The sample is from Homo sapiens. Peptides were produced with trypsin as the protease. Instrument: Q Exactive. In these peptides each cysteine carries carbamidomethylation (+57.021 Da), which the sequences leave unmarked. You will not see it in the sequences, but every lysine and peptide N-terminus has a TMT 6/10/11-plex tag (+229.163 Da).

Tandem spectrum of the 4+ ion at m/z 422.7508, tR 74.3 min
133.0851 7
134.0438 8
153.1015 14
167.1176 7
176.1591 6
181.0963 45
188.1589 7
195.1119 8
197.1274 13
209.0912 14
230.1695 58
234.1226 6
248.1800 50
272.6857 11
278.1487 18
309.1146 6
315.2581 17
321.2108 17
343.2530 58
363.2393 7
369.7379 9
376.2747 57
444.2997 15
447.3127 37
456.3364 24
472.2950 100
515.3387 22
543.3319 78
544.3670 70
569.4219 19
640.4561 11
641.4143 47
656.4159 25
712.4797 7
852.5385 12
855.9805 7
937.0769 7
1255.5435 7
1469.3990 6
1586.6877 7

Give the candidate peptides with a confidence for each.
  LEAIIT[Phospho]PPPAK [99%]

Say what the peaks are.
internal PP-CO 167.1176
internal PP 195.1119
cleaved tag 230.1695
y3 2+ 272.6857
a1 315.2581
y4 2+ 321.2108
b1 343.2530
y5 2+ 369.7379
y1 376.2747
a2 444.2997
y2 447.3127
b2 472.2950
a3 515.3387
b3 543.3319
y3 544.3670
y4 641.4143
b4 656.4159
b6-H3PO4 852.5385